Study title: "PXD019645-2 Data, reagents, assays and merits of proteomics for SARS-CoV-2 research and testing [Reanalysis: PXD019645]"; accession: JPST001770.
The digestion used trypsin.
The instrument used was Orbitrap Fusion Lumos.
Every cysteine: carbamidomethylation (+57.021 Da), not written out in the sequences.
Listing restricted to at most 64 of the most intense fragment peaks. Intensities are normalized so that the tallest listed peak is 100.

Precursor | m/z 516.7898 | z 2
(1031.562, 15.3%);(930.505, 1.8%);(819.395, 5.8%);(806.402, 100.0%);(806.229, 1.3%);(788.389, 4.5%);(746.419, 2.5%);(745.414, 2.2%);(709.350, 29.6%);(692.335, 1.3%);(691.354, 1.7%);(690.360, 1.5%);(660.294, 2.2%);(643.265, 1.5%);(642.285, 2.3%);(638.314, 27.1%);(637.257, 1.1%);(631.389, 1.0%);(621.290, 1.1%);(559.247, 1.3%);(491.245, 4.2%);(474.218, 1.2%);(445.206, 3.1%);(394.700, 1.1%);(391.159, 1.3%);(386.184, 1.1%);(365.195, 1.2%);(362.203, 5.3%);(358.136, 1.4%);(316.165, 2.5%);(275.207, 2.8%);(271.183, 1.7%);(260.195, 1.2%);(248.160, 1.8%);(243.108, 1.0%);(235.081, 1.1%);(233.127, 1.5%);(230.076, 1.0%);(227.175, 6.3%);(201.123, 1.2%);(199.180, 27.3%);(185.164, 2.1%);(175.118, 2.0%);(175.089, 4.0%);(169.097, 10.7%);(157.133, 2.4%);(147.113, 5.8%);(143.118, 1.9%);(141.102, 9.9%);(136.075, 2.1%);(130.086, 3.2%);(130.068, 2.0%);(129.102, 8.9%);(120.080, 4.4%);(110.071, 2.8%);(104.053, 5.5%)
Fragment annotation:
mz,ion
147.113,y1 +K
248.160,y2 +T
362.203,y3 +N
491.245,y4 +E
638.314,y5 +F
709.350,y6 +A
806.402,y7 +P
227.175,b2 +LL
129.102,y1-H2O
130.086,y1-NH3
474.218,y4-NH3
621.290,y5-NH3
788.389,y7-H2O
394.700,y7-H2O²⁺
199.180,a2
141.102,int PA-CO
169.097,int PA
316.165,int PAF
391.159,int FEN
445.206,int PAFE
559.247,int PAFEN
660.294,int PAFENT
120.080,imm. F
Leading candidate: LLPAFENTK
Match confidence: 99%
Formula: C48H77N11O14; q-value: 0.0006; Neutral mass: 1031.565 Da